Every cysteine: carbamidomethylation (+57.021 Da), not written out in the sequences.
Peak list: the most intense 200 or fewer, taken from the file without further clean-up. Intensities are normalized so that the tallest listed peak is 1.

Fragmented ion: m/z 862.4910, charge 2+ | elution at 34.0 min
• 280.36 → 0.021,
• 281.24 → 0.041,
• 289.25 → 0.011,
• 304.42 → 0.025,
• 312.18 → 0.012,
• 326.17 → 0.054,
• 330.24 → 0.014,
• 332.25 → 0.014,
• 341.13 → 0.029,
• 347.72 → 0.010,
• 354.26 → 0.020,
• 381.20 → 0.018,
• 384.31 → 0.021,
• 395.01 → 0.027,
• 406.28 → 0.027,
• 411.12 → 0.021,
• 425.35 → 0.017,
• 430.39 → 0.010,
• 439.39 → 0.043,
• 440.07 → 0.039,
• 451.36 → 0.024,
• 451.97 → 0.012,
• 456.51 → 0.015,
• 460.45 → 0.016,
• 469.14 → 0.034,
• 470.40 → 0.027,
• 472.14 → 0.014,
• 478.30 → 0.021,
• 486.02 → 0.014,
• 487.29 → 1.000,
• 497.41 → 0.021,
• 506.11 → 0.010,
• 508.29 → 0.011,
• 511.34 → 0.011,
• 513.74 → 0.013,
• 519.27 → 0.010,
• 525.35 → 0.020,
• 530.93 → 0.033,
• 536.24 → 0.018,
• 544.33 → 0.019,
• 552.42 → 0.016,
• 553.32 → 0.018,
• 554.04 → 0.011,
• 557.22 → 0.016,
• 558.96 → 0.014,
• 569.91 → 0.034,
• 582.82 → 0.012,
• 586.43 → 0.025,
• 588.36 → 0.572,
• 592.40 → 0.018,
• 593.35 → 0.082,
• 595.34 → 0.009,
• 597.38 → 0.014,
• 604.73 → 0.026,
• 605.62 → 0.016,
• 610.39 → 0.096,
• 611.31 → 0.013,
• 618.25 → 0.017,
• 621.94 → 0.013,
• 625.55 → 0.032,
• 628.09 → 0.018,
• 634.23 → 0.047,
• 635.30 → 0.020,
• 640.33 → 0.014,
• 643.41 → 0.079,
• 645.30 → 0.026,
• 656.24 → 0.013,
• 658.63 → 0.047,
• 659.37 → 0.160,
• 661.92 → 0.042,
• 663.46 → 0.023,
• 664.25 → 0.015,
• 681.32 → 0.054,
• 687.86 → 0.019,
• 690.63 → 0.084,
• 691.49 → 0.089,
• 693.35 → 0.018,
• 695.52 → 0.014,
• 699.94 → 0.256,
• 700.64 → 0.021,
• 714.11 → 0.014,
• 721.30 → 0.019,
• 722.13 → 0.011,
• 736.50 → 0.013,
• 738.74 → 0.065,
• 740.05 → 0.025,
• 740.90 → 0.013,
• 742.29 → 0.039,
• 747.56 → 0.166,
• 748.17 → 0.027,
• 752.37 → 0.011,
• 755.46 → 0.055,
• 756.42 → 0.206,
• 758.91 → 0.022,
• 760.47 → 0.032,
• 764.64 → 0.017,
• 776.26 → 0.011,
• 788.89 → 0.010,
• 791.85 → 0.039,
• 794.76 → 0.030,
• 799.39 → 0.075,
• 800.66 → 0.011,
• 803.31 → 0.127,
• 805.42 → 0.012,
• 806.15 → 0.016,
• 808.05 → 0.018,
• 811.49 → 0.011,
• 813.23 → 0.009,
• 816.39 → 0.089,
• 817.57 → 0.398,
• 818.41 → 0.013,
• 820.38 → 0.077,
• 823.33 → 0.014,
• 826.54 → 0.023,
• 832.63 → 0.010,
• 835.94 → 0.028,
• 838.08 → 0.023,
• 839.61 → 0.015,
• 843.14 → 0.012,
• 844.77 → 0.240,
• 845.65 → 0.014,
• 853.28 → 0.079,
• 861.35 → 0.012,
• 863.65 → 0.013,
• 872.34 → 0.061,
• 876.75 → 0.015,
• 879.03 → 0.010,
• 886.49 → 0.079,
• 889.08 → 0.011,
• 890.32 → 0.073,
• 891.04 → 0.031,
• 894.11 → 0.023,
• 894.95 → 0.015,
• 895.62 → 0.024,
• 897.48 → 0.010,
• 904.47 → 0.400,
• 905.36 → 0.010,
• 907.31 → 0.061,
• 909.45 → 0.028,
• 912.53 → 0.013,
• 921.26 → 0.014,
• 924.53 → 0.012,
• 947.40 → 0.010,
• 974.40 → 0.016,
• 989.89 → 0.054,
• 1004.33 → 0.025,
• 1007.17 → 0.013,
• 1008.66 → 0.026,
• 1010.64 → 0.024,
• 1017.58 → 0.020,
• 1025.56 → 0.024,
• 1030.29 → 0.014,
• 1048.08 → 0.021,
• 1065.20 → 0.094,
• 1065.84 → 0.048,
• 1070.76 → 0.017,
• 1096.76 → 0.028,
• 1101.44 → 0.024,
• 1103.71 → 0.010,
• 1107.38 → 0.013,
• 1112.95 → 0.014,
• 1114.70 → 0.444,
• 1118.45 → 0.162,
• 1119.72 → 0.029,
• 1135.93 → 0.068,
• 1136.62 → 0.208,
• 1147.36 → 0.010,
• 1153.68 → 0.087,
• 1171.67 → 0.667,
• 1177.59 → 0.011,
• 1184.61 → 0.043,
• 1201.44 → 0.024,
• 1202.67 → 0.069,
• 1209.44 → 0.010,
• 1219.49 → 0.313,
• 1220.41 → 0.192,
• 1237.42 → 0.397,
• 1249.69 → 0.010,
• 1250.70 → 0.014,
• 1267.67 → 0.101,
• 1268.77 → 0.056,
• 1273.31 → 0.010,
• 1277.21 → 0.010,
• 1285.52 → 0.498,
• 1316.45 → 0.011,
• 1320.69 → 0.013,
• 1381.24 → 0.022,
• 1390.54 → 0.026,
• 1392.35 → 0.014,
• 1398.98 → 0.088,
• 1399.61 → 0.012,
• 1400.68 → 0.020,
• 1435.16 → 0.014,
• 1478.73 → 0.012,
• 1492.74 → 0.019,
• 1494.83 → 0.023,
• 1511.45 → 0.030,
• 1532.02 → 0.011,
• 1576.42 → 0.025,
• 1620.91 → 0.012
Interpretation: IVIINGPLSGTATPTGGR
P(correct): 0.99
Formula: C75H130N22O24; Calculated monoisotopic mass: 1722.9628 Da; Matched intensity: 54%; Bond coverage: 11 of 17; Source protein: Aldehyde ferredoxin oxidoreductase family protein (FXB42_01365, A0A5D0WVH4); Organism: Acetobacterium wieringae
Assignments:
487.29 y5
1171.67 y13
588.36 y6
1285.52 y14
1114.70 y12
904.47 y10
817.57 y9
699.94 y15²⁺
1136.62 b12
756.42 y16²⁺
747.56 y16-H2O²⁺
659.37 y7
803.31 b8-NH3
1267.67 y14-H2O
610.39 b6
1398.98 y15
1153.68 y13-H2O
690.63 b7-NH3
593.35 b6-NH3
886.49 y10-H2O
799.39 y9-H2O
326.17 b3
1065.84 b11
439.39 b4
760.47 y8
1119.72 b12-NH3
1494.83 y16-NH3
525.35 a5
611.31 b6 13C
818.41 y9 13C
905.36 y10 13C

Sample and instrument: The study covers Acetobacterium wieringae and Anaerotignum neopropionicum DSM 3847. Experimental condition: strain: Acetobacterium wieringae strain JM + Anaerotignum neopropionicum DSM 3847; material: cell pellet; treatment: carbon monoxide with 20 mM acetate; medium: basal medium with 1 mM formate, 0.1 g/L yeast extract, 20 mM acetate, CO/N2/CO2 (50:30:20) headspace; time: day 15; extract: SDS lysate, in-gel trypsin digest; fraction: gel slice 3. Protein digestion was performed with trypsin. Acquisition details: instrument LTQ Orbitrap, fragmentation CID. MS2 resolution: low (0.5 m/z tolerance).